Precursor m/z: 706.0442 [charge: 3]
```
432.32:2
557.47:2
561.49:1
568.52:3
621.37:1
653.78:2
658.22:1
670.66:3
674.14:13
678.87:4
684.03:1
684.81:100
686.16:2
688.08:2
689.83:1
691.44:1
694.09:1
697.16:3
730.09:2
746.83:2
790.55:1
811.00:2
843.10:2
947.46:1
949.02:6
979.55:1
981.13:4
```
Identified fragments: y6^2 568.52; y11^2 843.10
Candidate: [TMT6plex]-SDEGESM[Oxidation]PTFGK[TMT6plex]K[TMT6plex] (probable)
Mods: a TMT 6/10/11-plex tag on the N-terminus, oxidation on M7, a TMT 6/10/11-plex tag on K12 and a TMT 6/10/11-plex tag on K13
Theoretical neutral mass: 2115.1127 Da
Precursor error: -0.9 ppm
Intensity explained: 3%
Cleavages seen: 2 of 12
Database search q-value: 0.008
From protein: Cell surface hyaluronidase CEMIP2 (CEMIP2, Q9UHN6)
Position in protein: 208-220
Observed mass: 2115.111 Da
Stretches of unproven order: S1-D2, E3-M7, P8-K13

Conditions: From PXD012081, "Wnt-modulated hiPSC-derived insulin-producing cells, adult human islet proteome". The sample was sourced from Homo sapiens. Conditions of this sample: run type: fraction series; material: hiPSC-derived pancreatic endocrine cells and adult pancreatic islets (mixed in TMT pool); extract: basic pH reversed-phase peptide fraction. Digested with trypsin. Instrument and fragmentation method: Orbitrap Fusion, CID. Fragments were measured at unit resolution, so match them within 0.5 m/z.